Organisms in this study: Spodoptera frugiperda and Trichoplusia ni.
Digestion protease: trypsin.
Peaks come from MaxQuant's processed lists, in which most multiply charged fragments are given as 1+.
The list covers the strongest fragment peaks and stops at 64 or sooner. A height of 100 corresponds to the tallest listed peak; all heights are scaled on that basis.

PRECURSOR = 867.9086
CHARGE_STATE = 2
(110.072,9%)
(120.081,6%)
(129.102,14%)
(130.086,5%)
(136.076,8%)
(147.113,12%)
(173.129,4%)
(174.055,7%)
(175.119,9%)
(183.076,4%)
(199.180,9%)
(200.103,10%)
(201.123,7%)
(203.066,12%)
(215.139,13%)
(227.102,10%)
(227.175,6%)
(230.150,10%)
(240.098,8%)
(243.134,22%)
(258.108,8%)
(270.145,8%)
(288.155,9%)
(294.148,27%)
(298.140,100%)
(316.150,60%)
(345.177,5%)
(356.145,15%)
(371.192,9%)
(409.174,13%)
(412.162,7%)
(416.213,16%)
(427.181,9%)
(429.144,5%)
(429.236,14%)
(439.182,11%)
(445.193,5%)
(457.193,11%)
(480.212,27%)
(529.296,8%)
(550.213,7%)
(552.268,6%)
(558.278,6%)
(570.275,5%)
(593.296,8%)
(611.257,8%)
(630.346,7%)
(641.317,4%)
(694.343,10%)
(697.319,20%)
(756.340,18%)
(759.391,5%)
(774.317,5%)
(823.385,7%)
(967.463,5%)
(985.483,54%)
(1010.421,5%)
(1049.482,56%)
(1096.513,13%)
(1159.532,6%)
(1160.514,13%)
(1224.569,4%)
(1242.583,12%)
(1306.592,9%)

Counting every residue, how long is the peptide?
Residue count: 15.

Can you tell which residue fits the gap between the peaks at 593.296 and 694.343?
They sit 101.047 apart, and that matches threonine (T) (residue mass 101.048).

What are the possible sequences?
DSIIEQPEETIADM[+15.9949]K
Certainty: firm, 99%

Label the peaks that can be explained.
129.10 y1-H2O+
130.09 y1-NH3+
147.11 y1+
173.13 int SI-CO
199.18 int II-CO
201.12 int SI
203.07 b2+
215.14 int TI
227.10 int PE
227.18 int II
230.15 y2-CH4SO+
240.10 int EQ-H2O
243.13 int IE
258.11 int EQ
288.16 a3+
294.15 y2+
298.14 b3-H2O+
316.15 b3+
345.18 y3-CH4SO+
356.15 int PEE
371.19 int IEQ
409.17 y3+
416.21 y4-CH4SO+
429.24 b4+
457.19 int PEET
480.21 y4+
529.30 y5-CH4SO+
558.28 b5+
570.28 int PEETI
593.30 y5+
630.35 y6-CH4SO+
641.32 int PEETIA
694.34 y6+
759.39 y7-CH4SO+
823.39 y7+
985.48 y9-CH4SO+
1049.48 y9+
1159.53 y10-H2O+
1160.51 y10-NH3+
1242.58 y11-CH4SO+
1306.59 y11+

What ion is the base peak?
The m/z 298.140 peak is b3-H2O+, meaning the first 3 residues (DSI), charge 1+ after loss of water.

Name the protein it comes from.
Polycomb protein Sfmbt isoform X1 (LOC118265414, A0A2H1VKT3, Spodoptera frugiperda), residues 641 to 655.